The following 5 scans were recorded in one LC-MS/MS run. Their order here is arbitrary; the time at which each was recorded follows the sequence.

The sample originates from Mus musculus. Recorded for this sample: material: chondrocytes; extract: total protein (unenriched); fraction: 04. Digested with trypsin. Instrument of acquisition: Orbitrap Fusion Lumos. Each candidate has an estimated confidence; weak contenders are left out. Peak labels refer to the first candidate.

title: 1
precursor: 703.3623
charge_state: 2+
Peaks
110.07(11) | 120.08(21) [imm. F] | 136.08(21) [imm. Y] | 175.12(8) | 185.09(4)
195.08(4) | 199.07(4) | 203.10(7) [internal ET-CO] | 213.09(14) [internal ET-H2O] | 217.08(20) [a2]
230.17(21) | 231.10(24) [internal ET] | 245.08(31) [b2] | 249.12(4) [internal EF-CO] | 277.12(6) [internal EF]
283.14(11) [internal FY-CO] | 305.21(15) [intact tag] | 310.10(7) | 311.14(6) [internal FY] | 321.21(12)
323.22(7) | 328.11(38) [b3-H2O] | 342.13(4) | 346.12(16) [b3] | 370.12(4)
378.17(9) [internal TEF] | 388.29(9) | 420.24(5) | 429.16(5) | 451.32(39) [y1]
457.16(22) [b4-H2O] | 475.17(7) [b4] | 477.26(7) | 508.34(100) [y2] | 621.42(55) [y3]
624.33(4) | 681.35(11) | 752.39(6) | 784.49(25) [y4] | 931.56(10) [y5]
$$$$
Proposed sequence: DETEFYLGK(+304.21) (confidence 99%)
RT: 78.8 min

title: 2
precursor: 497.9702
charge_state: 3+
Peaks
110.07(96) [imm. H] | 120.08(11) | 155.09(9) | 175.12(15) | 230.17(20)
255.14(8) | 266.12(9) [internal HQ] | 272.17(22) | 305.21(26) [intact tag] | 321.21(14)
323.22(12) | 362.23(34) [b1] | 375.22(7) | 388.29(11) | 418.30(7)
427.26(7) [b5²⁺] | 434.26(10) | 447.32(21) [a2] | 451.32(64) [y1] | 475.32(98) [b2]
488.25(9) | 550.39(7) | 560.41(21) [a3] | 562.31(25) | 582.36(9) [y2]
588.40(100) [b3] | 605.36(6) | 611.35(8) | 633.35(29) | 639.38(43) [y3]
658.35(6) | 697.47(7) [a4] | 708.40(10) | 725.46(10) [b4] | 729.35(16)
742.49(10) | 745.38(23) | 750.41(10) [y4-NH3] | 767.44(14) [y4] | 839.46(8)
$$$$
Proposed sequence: (+304.21)-GLIHQGMK(+304.21) (confidence 99%)
RT: 54.6 min

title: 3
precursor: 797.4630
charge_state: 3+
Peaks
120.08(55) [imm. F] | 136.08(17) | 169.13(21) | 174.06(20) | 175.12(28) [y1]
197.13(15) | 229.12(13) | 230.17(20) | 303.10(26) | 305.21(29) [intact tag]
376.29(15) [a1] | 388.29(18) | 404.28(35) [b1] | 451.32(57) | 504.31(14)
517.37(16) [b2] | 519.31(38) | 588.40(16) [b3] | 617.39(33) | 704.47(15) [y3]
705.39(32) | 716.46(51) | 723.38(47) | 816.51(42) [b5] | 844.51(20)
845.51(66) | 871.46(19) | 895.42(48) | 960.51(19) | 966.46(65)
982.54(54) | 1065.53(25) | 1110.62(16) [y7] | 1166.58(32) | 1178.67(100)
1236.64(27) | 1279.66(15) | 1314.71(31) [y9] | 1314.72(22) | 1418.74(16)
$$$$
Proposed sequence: (+304.21)-VIALDFLGFGFSDK(+304.21)PR (confidence 99%)
RT: 124.1 min

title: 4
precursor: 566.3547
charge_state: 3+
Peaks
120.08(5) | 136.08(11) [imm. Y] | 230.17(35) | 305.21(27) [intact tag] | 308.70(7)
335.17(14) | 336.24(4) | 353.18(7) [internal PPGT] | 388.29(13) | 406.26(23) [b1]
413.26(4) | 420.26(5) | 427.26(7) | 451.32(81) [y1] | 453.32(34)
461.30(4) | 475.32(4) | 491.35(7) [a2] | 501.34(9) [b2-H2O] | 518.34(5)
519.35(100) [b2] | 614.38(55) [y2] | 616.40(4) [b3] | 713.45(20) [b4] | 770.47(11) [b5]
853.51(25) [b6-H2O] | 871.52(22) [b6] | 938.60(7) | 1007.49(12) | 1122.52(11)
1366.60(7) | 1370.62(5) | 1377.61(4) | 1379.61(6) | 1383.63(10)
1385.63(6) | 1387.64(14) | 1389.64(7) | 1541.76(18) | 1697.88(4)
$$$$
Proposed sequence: (+304.21)-TLPPGTIVYK(+304.21) (confidence 99%)
RT: 84.7 min

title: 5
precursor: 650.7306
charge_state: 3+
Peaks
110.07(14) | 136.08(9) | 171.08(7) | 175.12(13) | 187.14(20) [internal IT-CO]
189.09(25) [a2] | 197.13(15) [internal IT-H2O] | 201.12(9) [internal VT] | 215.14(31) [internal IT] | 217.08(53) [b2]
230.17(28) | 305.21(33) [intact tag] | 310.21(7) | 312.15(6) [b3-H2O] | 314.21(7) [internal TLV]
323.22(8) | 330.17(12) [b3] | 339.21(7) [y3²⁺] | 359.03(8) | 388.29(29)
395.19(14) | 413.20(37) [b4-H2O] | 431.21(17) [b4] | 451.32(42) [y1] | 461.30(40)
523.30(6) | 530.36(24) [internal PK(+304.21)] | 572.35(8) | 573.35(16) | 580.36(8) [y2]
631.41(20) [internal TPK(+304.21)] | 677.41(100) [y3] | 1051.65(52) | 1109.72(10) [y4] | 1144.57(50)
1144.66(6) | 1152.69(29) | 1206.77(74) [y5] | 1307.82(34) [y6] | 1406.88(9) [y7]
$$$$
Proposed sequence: SEITLVTPK(+304.21)PEK(+304.21) (confidence 99%)
RT: 70.3 min